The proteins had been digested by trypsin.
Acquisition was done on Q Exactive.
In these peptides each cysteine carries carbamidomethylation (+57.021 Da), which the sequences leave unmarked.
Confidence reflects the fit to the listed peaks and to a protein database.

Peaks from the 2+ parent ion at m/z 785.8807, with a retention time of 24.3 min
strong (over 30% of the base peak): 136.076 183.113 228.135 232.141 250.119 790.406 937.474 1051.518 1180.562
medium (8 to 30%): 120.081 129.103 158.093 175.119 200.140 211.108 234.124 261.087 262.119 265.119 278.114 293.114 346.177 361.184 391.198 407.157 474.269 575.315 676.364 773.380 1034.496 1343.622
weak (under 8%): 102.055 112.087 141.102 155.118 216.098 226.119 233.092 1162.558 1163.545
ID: INYENFNTTLEGR
Probability: 99%
Other candidates: none
Modified residues: none; Molecular formula: C68H103N19O24; Error: +2.9 ppm; Intensity explained: 89%; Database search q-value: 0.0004; Measured neutral mass: 1569.747 Da; Residues whose order the peaks leave open: I1-N2
Assigned peaks:
m/z 228.135: b2
m/z 136.076: imm(Y)
m/z 232.141: y2
m/z 1051.518: y9
m/z 790.406: y7
m/z 1180.562: y10
m/z 937.474: y8
m/z 250.119: internal NY-CO
m/z 175.119: y1
m/z 676.364: y6
m/z 1343.622: y11
m/z 211.108: b2-NH3
m/z 361.184: y3
m/z 575.315: y5
m/z 407.157: internal NYE
m/z 293.114: internal YE
m/z 265.119: internal YE-CO
m/z 200.140: a2
m/z 278.114: internal NY
m/z 474.269: y4
m/z 391.198: b3
m/z 773.380: y7-NH3
m/z 120.081: imm(F)
m/z 1034.496: y9-NH3
m/z 158.093: y1-NH3
m/z 262.119: internal NF
m/z 234.124: internal NF-CO
m/z 216.098: internal NT
m/z 1163.545: y10-NH3
m/z 1162.558: y10-H2O
m/z 112.087: imm(R-NH3)
m/z 102.055: imm(E)